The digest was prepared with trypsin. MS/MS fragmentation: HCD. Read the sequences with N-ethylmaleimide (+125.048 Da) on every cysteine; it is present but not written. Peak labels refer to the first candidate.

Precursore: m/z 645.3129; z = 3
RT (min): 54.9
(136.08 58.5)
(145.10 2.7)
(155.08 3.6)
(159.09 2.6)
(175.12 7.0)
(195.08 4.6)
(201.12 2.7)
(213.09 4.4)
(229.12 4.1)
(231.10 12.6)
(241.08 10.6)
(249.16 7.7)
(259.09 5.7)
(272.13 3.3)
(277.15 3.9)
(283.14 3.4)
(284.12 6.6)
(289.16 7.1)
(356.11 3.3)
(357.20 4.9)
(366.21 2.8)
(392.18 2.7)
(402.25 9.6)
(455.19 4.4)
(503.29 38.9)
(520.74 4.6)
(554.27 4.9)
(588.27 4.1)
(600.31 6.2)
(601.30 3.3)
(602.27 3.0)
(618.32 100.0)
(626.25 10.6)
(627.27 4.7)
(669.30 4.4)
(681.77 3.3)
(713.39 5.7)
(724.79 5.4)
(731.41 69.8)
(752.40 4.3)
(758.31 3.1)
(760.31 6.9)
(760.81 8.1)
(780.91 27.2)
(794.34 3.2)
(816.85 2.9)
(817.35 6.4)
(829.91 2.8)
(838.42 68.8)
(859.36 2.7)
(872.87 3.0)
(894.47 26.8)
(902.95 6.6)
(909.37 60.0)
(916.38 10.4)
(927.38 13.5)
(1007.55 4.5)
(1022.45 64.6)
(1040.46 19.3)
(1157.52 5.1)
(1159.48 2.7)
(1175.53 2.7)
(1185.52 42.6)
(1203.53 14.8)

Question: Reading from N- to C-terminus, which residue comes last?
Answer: R (arginine).

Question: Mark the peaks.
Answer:
* 136.08 = imm(Y)
* 175.12 = y1
* 201.12 = int. DL-28
* 229.12 = int. DL
* 231.10 = a2
* 241.08 = b2-18
* 249.16 = int. LY-28
* 259.09 = b2
* 272.13 = y2-17
* 277.15 = int. LY
* 284.12 = int. PAD
* 289.16 = y2
* 356.11 = b3-18
* 357.20 = y6-18(2+)
* 366.21 = y6(2+)
* 392.18 = int. DLY
* 402.25 = y3
* 455.19 = b9-18(2+)
* 503.29 = y4
* 520.74 = b10(2+)
* 600.31 = y5-18
* 601.30 = y5-17
* 602.27 = b11(2+)
* 618.32 = y5
* 626.25 = b6-18
* 713.39 = y6-18
* 731.41 = y6
* 752.40 = y13(2+)
* 780.91 = y14(2+)
* 794.34 = b8-18
* 829.91 = y15-17(2+)
* 838.42 = y15(2+)
* 894.47 = y7
* 902.95 = y16(2+)
* 909.37 = b9-18
* 927.38 = b9
* 1007.55 = y8
* 1022.45 = b10-18
* 1040.46 = b10
* 1175.53 = a11
* 1185.52 = b11-18
* 1203.53 = b11

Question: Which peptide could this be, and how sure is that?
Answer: EEDGGRPADLYLDTINR (confidence 0.99)

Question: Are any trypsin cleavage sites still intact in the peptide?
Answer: No missed sites.

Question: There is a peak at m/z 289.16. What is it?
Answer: m/z 289.16: y2, the last 2 residues (NR), charge 1+.